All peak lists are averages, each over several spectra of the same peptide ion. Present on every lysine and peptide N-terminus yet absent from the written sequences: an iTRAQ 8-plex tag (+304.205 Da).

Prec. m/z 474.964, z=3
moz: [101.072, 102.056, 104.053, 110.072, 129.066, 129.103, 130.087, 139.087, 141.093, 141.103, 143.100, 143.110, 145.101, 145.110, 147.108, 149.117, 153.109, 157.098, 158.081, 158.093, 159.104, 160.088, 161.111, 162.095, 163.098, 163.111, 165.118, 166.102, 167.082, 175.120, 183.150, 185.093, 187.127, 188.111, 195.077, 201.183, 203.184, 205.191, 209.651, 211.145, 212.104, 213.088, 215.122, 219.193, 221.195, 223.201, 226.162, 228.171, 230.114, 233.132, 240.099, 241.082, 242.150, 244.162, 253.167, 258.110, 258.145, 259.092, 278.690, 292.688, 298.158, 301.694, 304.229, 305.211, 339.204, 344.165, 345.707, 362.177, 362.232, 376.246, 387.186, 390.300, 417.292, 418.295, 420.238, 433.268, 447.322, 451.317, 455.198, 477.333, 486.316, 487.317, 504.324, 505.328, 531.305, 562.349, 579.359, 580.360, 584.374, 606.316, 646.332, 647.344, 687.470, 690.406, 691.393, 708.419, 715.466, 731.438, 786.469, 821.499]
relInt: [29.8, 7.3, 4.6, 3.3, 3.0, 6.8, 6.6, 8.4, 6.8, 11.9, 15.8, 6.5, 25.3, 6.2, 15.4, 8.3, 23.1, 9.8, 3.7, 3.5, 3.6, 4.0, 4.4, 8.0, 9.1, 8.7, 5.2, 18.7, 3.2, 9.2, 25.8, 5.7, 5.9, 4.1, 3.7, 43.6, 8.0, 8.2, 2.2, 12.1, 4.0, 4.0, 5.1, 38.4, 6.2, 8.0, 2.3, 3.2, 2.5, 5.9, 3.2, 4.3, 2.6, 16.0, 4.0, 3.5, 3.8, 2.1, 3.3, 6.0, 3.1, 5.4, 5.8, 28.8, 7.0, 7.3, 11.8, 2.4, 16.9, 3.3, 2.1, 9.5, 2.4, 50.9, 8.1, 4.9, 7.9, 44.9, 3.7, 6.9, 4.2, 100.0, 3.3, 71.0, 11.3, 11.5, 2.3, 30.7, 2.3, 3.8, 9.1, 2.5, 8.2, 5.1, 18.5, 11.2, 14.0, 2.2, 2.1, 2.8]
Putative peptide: ISPLQEK
Confidence: 99%
Mods: only the fixed ones; Molecular formula: C50[13C]14H111N15[15N]2O18; Calculated mass: 1421.8703 Da; Bonds covered: 6 of 6; Organism: Escherichia coli; Stretches of unproven order: none
Annotation:
mz,ion
451.317,y1
226.162,y1++
580.360,y2
708.419,y3
821.499,y4
418.295,b1
505.328,b2
715.466,b4
562.349,y2-H2O
690.406,y3-H2O
691.393,y3-NH3
345.707,y3-H2O++
487.317,b2-H2O
584.374,b3-H2O
390.300,a1
477.333,a2
687.470,a4
339.204,int. PLQ
101.072,imm Q
102.056,imm E
305.211,intact tag

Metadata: The sample material stems from Escherichia coli. Fragment ions were generated by HCD.